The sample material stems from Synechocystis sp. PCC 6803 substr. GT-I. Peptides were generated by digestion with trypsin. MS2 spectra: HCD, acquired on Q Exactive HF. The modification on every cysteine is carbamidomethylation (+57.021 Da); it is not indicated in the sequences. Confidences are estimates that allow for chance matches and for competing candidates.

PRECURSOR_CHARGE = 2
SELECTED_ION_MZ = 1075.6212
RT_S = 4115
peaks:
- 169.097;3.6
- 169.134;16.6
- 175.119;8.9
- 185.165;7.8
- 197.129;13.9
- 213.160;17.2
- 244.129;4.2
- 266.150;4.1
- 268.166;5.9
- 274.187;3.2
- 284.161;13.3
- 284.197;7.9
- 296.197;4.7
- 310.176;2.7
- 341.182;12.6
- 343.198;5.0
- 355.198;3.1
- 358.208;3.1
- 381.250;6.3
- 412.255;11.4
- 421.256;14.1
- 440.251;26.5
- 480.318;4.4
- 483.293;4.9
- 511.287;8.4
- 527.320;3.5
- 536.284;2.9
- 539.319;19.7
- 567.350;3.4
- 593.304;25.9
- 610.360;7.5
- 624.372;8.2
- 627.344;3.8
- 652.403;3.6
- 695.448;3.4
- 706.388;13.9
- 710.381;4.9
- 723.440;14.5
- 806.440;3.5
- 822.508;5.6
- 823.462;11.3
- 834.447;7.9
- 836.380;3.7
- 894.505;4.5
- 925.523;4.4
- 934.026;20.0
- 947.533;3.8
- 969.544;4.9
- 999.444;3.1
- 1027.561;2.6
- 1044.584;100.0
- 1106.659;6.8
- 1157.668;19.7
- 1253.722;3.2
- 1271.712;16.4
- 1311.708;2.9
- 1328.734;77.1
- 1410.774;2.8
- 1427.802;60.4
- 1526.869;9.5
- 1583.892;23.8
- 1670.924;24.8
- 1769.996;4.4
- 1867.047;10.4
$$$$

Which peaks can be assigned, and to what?
175.119 is y1 +R, 274.187 is y2 +V, 421.256 is y3 +F, 536.284 is y4 +D, 593.304 is y5 +G, 706.388 is y6 +I, 834.447 is y7 +Q, 947.533 is y8 +L, 1044.584 is y9 +P, 1157.668 is y10 +L, 1271.712 is y11 +N, 1328.734 is y12 +G, 1427.802 is y13 +V, 1526.869 is y14 +V, 1583.892 is y15 +G, 1670.924 is y16 +S, 1769.996 is y17 +V, 1867.047 is y18 +P, 934.026 is y18++, 969.544 is y19++ +A, 213.160 is b2 +VL, 284.197 is b3 +A, 381.250 is b4 +P, 480.318 is b5 +V, 567.350 is b6 +S, 624.372 is b7 +G, 723.440 is b8 +V, 822.508 is b9 +V, 1106.659 is b12 +GNL, 1027.561 is y9-NH3, 1311.708 is y12-NH3, 1410.774 is y13-NH3, 185.165 is a2, 695.448 is a8, 169.097 is int AP, 169.134 is int PV-CO, 197.129 is int PV, 244.129 is int VSG, 266.150 is int PVS-H2O, 268.166 is int APV, 284.161 is int PVS, 341.182 is int PVSG, 343.198 is int VSGV, 355.198 is int APVS, 412.255 is int LQIG, 440.251 is int PVSGV, 539.319 is int PVSGVV

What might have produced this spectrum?
VLAPVSGVVGNLPLQIGDFVR
Est. probability: 0.99
Alternatives: none close

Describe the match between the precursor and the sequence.
Referenced to the computed m/z of 1075.6202, the error is +0.9 ppm.